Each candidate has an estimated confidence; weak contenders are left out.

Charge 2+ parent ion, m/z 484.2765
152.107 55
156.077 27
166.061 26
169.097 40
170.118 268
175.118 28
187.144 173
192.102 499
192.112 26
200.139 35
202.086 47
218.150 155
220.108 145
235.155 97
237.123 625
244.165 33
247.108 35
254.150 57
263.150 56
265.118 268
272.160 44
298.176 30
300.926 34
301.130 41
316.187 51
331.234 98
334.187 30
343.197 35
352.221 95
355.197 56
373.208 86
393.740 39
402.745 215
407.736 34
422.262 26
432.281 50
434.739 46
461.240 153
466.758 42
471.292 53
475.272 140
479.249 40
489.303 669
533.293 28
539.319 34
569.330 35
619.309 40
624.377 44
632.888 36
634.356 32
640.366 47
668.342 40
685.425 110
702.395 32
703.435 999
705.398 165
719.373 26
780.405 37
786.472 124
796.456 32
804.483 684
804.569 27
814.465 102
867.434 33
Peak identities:
y2 +AK	218.150
y3 +L	331.234
y4 +T	432.281
y5 +G	489.303
y6 +K(hib)	703.435
y6++	352.221
y7 +T	804.483
y7++	402.745
b2 +YT	265.118
b3 +K(hib)	479.249
y2-H2O	200.139
y5-H2O	471.292
y6-H2O	685.425
y7-H2O	786.472
y7-H2O++	393.740
b2-H2O	247.108
b3-H2O	461.240
b5-H2O	619.309
a2	237.123
p-H2O++	475.272
internal K(hib)G-CO	244.165
internal K(hib)G	272.160
internal TK(hib)-H2O	298.176
internal TK(hib)	316.187
internal GTLA	343.197
internal TK(hib)G-H2O	355.197
internal TK(hib)G	373.208
Best candidate: YTK(hib)GTLAK - highly likely
Modifications: hydroxyisobutyrylation on K3 | Calculated monoisotopic mass: 966.5386 Da | Bonds covered: 6 of 7 | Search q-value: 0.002 | Order not fixed by the main ion series: A7-K8

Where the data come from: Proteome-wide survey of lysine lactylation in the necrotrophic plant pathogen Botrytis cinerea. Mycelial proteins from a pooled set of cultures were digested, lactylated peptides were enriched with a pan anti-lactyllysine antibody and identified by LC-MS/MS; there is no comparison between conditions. Mycelia grown in YEPD, lysed in urea buffer, TCA/acetone precipitated, trypsin digested, high-pH reverse-phase fractionated, anti-lactyllysine immunoaffinity enriched; nanoLC C18 reversed-phase, Q Exactive Orbitrap data-dependent MS/MS. The sample: organism: Botrytis cinerea; strain: B05.10; material: mycelium; genotype: wild type; medium: YEPD; extract: anti-lactyllysine enriched tryptic peptides. The proteins were cleaved with trypsin. Acquired on Q Exactive HF with HCD.